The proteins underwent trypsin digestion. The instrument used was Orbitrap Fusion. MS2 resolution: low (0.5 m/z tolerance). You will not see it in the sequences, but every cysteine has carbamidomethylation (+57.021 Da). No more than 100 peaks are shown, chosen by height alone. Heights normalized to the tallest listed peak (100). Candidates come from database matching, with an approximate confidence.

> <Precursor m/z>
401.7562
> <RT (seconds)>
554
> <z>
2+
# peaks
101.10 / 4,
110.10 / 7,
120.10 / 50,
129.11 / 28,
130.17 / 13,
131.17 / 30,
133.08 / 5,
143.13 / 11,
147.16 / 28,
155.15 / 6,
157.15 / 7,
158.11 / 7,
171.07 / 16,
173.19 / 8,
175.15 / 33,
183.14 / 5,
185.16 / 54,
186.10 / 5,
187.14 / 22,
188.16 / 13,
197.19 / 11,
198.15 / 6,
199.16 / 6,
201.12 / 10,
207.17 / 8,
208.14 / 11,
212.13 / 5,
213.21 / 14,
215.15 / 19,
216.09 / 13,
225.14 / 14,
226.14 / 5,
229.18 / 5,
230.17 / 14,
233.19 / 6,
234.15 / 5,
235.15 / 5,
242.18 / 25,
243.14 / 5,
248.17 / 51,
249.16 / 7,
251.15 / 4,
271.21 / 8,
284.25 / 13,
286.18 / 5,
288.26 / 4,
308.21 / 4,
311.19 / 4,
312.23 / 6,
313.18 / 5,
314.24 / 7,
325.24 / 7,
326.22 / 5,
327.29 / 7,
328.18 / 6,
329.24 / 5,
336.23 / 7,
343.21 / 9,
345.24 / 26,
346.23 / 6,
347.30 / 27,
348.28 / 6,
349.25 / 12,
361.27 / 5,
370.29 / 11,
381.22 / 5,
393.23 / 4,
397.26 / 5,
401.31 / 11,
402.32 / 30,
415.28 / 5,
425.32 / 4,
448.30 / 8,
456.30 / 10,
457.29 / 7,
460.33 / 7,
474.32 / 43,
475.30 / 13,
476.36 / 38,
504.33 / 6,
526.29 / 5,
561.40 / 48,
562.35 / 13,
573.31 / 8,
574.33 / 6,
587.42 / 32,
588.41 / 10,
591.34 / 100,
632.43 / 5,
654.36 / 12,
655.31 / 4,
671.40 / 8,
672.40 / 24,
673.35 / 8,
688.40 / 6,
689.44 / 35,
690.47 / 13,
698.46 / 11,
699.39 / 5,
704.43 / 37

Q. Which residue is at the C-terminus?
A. It is lysine (K).

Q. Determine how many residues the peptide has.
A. Residues: 7.

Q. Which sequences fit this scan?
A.
  LQTIVTK: probable, 90%

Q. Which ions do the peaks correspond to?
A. 147.16 is y1; 248.17 is y2; 347.30 is y3; 460.33 is y4; 561.40 is y5; 689.44 is y6; 345.24 is y6^2; 242.18 is b2; 343.21 is b3; 456.30 is b4; 129.11 is y1-H2O; 230.17 is y2-H2O; 671.40 is y6-H2O; 672.40 is y6-NH3; 225.14 is b2-NH3; 325.24 is b3-H2O; 562.35 is y5 iso1; 673.35 is y6-NH3 iso1; 690.47 is y6 iso1

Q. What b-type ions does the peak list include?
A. b2, b3 and b4.

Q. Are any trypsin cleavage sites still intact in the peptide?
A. Count: 0.